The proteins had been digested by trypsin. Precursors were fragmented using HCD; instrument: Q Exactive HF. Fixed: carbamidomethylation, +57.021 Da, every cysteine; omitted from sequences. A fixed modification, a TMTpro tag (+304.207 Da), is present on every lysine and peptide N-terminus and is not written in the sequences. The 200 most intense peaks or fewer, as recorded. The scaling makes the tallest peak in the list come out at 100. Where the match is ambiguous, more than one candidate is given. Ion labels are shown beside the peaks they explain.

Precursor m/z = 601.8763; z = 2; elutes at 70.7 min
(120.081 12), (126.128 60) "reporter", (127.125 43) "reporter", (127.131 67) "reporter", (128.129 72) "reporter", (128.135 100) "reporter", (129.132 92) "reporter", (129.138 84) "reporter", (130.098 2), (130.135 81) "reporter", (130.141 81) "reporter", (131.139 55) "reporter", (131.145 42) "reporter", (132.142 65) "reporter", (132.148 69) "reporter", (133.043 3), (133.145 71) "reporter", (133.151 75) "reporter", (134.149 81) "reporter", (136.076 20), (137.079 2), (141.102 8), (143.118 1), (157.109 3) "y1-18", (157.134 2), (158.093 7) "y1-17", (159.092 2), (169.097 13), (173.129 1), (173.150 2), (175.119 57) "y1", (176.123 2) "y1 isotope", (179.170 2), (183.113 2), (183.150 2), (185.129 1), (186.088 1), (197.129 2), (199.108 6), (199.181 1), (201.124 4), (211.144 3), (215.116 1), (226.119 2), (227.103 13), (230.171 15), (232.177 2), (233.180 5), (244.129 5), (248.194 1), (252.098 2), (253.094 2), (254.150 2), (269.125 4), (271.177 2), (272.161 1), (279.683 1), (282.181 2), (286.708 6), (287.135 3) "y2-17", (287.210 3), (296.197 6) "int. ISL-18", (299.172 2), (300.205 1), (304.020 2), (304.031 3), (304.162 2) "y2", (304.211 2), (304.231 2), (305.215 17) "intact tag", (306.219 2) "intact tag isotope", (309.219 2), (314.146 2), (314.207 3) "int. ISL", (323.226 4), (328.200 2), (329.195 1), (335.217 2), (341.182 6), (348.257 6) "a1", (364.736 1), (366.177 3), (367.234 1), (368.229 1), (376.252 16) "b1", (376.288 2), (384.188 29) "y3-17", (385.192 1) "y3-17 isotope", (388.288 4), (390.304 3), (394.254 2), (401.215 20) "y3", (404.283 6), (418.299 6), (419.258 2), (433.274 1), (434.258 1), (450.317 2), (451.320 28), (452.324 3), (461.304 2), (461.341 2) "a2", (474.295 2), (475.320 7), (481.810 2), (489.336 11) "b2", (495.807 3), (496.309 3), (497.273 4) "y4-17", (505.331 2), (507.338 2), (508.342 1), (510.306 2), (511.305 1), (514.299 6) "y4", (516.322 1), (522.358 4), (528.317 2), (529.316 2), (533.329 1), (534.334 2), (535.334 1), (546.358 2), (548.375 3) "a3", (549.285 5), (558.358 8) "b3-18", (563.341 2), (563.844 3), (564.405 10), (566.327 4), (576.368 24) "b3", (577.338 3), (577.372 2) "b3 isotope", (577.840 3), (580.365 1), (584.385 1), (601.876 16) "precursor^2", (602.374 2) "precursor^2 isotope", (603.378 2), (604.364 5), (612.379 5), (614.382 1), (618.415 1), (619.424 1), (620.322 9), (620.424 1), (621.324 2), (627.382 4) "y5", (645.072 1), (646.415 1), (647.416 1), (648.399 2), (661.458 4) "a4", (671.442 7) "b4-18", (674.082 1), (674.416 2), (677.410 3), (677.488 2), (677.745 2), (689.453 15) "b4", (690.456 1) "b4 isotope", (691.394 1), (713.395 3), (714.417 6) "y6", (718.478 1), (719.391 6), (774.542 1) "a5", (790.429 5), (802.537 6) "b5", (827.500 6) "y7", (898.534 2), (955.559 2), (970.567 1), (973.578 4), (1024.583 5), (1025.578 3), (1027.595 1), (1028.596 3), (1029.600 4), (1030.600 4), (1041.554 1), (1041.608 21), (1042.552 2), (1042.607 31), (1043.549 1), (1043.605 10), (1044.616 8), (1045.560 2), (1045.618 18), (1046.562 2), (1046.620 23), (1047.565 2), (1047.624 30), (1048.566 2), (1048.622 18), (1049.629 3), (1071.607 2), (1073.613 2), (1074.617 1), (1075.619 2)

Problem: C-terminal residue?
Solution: Residue: arginine (R).

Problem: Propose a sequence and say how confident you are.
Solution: AISLLPER
Confidence: very high
Alternative assignments: nothing close